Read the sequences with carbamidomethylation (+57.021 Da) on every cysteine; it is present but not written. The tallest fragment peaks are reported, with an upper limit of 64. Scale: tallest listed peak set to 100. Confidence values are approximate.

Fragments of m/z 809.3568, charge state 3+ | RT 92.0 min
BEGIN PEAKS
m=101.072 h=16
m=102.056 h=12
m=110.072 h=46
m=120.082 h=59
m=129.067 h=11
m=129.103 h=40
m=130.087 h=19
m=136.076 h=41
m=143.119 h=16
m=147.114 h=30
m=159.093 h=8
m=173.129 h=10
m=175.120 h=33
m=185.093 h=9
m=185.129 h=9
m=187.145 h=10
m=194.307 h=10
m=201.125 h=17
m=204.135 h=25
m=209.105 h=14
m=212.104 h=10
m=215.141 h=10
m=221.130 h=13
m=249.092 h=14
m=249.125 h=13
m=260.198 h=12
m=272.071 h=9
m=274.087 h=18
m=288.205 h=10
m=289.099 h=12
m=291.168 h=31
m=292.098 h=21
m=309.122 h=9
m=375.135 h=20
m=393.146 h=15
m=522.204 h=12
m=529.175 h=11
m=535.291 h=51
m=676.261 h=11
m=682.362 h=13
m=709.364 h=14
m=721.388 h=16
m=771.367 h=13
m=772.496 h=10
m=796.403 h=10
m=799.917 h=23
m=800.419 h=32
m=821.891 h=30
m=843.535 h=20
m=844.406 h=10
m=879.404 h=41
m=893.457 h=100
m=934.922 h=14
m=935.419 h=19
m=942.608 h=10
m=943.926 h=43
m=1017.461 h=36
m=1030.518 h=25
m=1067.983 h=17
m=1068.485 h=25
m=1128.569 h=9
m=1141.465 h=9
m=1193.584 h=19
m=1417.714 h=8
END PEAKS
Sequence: GSM(+15.99)TFEDTSNFYHPNFPFSGK
Certainty: 0.99
Could also be: nothing close
Mods: oxidation on M3; Chemical formula: C110H148N26O35S; Monoisotopic mass: 2425.0321 Da; Bonds covered: 15 of 20; Order not shown by the fragments: G1-M3, S9-F11, P17-F18
Labelled peaks: 102.056 Imm-E; 110.072 Imm-H; 120.082 Imm-F; 129.103 y1-H2O; 130.087 y1-NH3; 136.076 Imm-Y; 147.114 y1; 204.135 y2; 212.104 internal PN; 221.130 internal TF-CO; 249.092 internal M(+15.99)T; 249.125 internal TF; 274.087 b3-H2O; 291.168 y3; 292.098 b3; 375.135 b4-H2O; 393.146 b4; 522.204 b5-H2O; 535.291 y5; 682.362 y6; 771.367 y13^2; 796.403 y7; 821.891 y14^2; 879.404 y15^2; 893.457 y8; 934.922 y16-H2O^2; 935.419 y16-NH3^2; 943.926 y16^2; 1017.461 y17^2; 1030.518 y9; 1067.983 y18^2; 1068.485 y18^2 13C; 1193.584 y10

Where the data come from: Origin (species): Homo sapiens. Fragmented using HCD.